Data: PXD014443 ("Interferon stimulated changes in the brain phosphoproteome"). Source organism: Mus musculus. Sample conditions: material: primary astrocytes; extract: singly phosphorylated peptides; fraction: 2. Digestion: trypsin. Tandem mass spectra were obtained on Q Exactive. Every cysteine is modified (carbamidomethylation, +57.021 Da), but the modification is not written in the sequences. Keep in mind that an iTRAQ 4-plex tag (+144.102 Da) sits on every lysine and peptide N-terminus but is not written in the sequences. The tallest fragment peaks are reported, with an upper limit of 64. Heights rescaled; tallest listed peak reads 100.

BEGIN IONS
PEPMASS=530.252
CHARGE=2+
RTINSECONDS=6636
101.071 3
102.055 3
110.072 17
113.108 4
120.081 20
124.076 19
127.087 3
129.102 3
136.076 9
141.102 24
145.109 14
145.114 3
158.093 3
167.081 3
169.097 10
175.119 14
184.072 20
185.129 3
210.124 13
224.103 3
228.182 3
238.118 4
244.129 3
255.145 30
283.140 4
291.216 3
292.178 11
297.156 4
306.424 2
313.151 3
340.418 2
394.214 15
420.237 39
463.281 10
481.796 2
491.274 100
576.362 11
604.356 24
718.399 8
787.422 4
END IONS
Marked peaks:
ion	m/z
b1	292.178
b2	420.237
b3	491.274
b4	604.356
b5	718.399
y3-H3PO4	244.129
b6-H3PO4	787.422
a3	463.281
a4	576.362
int. AL	185.129
imm. Q	101.071
imm. F	120.081
whole tag	145.109
Call: FQALNS[+79.9663]VG (confidence 99%)
Chemical formula: C41[13C]3H71N11[15N]O16P
Calculated monoisotopic mass: 1058.4920 Da
Matched intensity: 53%
Bonds covered: 5 of 7
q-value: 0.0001
Protein: Pleckstrin homology domain-containing family G member 3 (Plekhg3, Q4VAC9)
Species: Mus musculus
Order taken from the database: S6-G8